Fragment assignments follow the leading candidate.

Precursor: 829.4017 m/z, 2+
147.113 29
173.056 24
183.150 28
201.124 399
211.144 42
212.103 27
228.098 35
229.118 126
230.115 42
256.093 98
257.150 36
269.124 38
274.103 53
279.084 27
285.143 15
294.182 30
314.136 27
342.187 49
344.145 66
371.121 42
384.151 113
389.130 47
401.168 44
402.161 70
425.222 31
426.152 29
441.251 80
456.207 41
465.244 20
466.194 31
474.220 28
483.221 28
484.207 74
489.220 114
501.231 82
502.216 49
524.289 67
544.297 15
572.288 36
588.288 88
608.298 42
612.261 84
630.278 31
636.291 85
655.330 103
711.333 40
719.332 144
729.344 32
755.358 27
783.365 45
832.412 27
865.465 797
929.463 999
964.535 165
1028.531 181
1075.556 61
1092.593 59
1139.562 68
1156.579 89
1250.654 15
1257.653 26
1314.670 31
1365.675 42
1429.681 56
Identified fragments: {"y_7": 929.463, "y_7-CH4SO": 865.465, "a_2": 201.124, "y_8": 1028.531, "y_8-CH4SO": 964.535, "y_5": 719.332, "b_2": 229.118, "int PIMM[Oxidation]": 489.220, "y_5-CH4SO": 655.330, "int DGT-H2O": 256.093, "y_9": 1156.579, "y_4": 588.288, "int PIMM[Oxidation]F": 636.291, "b_6-H2O": 612.261, "y_3": 441.251, "b_5-H2O": 484.207, "int DGTQ": 402.161, "y_9-NH3": 1139.562, "y_4-CH4SO": 524.289, "b_3": 344.145, "y_9-CH4SO": 1092.593, "y_12": 1429.681, "int DGT": 274.103, "int PIM": 342.187, "b_5": 502.216, "b_4": 401.168, "int TQ": 230.115, "int PI": 211.144, "b_7-H2O": 711.333, "b_7": 729.344, "b_6": 630.278, "y_11": 1314.670, "y_2": 294.182, "int MM[Oxidation]F": 426.152, "y_1": 147.113, "a_5": 474.220, "int PI-CO": 183.150, "int TQ-H2O": 212.103, "y_6": 832.412, "int MM[Oxidation]": 279.084, "y_10": 1257.653, "int DG": 173.056}
Proposed peptides:
- DIDGTQVPIMM[Oxidation]FFK	high, 85%
- DIDGTQVPIM[Oxidation]MFFK	very low, 15%
The doubt is over which residue is modified.
Calculated monoisotopic mass: 1656.7892 Da | Intensity explained: 84% | Bonds covered: 12 of 13 | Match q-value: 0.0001

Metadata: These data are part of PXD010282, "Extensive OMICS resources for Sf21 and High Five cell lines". Organisms in this study: Spodoptera frugiperda and Trichoplusia ni. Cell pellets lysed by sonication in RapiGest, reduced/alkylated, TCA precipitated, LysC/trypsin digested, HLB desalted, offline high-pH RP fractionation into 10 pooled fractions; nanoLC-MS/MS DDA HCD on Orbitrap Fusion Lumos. The peptides come from proteins digested with trypsin. These are deconvoluted peaks, so an ion of higher charge, the precursor included, can appear at its 1+ m/z.